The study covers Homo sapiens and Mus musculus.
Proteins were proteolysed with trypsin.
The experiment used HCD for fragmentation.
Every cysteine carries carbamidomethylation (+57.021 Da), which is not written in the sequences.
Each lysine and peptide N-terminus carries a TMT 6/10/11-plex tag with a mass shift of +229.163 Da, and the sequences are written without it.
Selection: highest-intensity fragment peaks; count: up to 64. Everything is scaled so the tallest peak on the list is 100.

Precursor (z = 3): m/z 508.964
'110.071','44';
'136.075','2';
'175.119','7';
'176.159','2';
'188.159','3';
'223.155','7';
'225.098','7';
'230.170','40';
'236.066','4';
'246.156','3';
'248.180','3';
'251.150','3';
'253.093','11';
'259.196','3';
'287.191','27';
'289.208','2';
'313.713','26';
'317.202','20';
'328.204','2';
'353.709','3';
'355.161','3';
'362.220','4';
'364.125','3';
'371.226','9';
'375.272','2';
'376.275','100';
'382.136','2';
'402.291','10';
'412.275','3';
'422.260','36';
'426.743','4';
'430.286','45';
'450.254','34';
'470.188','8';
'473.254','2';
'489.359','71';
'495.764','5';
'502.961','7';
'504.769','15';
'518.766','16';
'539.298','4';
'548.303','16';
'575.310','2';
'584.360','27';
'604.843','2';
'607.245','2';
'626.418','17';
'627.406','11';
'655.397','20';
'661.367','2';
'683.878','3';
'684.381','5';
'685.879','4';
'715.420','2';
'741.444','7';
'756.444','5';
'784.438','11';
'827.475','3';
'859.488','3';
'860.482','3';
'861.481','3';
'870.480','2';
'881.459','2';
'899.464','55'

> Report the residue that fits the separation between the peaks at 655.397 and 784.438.
The spacing comes out at 129.041. That corresponds to glutamate (E), residue mass 129.043.

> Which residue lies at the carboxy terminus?
K, that is, lysine.

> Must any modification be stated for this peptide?
Modifications to report: none.

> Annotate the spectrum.
376.275,y1+
489.359,y2+
899.464,b7+
430.286,b2+
110.071,H immonium
230.170,tag ion
584.360,b4+
313.713,y3++
655.397,b5+
317.202,b1+
626.418,y3+
548.303,y8++
518.766,b8++
253.093,int(DH)
784.438,b6+
627.406,a5+
402.291,a2+
371.226,y4++
470.188,int(PGAED)
225.098,int(DH-CO)
223.155,int(HI-CO)
741.444,y4+
502.961,precursor-H2O+++
756.444,a6+
539.298,y8-H2O++
426.743,y5-H2O++
362.220,y4-H2O++
251.150,int(HI)
355.161,int(PGAE)
412.275,b2-H2O+
364.125,int(EDH-H2O)
382.136,int(EDH)
289.208,a1+
604.843,y9++
607.245,int(PGAEDH)
575.310,b9++
870.480,y5+
881.459,b7-H2O+

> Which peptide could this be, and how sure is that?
{"SLPGAEDHIK": "firm"}

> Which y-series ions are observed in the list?
y1, y2, y3, y4, y5, y8 and y9.

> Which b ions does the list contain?
b1, b2, b4, b5, b6, b7, b8 and b9.